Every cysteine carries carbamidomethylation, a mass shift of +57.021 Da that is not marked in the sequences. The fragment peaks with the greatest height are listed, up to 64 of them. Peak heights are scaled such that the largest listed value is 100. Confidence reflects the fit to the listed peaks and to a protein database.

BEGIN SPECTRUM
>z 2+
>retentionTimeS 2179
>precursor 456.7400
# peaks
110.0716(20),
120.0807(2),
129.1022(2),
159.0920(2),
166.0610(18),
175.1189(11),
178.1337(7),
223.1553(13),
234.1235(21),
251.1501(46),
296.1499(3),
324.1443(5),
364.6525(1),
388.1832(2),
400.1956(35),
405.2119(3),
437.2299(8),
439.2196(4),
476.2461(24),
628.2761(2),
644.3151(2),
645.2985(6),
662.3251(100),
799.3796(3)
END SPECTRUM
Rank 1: LHWATER - very strong, 99%
PTMs: none | Formula: C41H61N13O11 | Mass error: +4.5 ppm | Matched intensity: 83% | Cleavages seen: 5 of 6 | From protein: GA-binding protein subunit beta-2 (GABPB2, Q8TAK5) | Location: 108-114 | Protein's organism: Homo sapiens | Residues whose order the peaks leave open: T5-E6
Assigned peaks:
  175.12 y1
  405.21 y3
  476.25 y4
  662.33 y5
  799.38 y6
  400.20 y6²⁺
  251.15 b2
  437.23 b3
  388.18 y3-NH3
  644.32 y5-H2O
  645.30 y5-NH3
  223.16 a2
  296.15 internal HW-CO
  324.14 internal HW
  110.07 immonium H
  159.09 immonium W

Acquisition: Sampled organism(s): Homo sapiens. How were the ions fragmented? By HCD.